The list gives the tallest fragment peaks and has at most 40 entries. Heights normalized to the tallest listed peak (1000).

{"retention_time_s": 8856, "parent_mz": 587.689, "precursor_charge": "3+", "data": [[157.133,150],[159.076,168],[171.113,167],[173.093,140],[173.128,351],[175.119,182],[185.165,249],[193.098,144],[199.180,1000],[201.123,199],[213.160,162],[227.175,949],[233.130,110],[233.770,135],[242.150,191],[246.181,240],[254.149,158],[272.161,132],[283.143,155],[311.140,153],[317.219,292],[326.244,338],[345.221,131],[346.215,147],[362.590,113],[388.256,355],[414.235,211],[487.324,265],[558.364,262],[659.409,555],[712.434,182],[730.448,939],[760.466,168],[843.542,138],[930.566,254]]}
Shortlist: {"ILVLTGYASIATAVAAVK": 0.99}
PTMs: none; Calculated mass: 1760.0448 Da; Cleavages seen: 12 of 17; Protein: RegA, response regulator containing a Fis-type DNA-binding domain (regA, Q1LS55); Position in protein: 85-102; Measured neutral mass: 1760.045 Da; Order not shown by the fragments: L4-Y7, V17-K18
Fragment annotation: 199.180 (a2), 227.175 (b2), 730.448 (y8), 659.409 (y7), 388.256 (y4), 173.128 (internal-SI-28), 326.244 (b3), 317.219 (y3), 487.324 (y5), 558.364 (y6), 930.566 (y10), 185.165 (internal-LV-28), 246.181 (y2), 201.123 (internal-SI), 242.150 (internal-AVA), 712.434 (y8-18), 159.076 (internal-TG), 760.466 (b7), 171.113 (internal-AV), 213.160 (internal-LV), 254.149 (internal-LTG-18), 173.093 (internal-AT), 843.542 (y9), 272.161 (internal-LTG)

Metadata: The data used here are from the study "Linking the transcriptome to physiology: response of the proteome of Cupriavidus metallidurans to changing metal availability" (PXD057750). In terms of species, the sample is from Cupriavidus metallidurans CH34. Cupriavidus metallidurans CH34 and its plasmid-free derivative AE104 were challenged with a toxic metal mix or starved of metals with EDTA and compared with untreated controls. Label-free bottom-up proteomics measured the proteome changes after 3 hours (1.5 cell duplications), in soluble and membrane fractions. Ultrasonication, ultracentrifugation into soluble and membrane fractions, SP3 digestion with trypsin/Lys-C, C18 cleanup; 180 min nanoLC gradient, Orbitrap Exploris 480 with FAIMS, label-free. Recorded for this sample: medium: Tris-buffered mineral salt medium with sodium gluconate. Peptides were produced with trypsin as the protease. Tandem mass spectra were obtained on Orbitrap Exploris 480 by means of HCD fragmentation.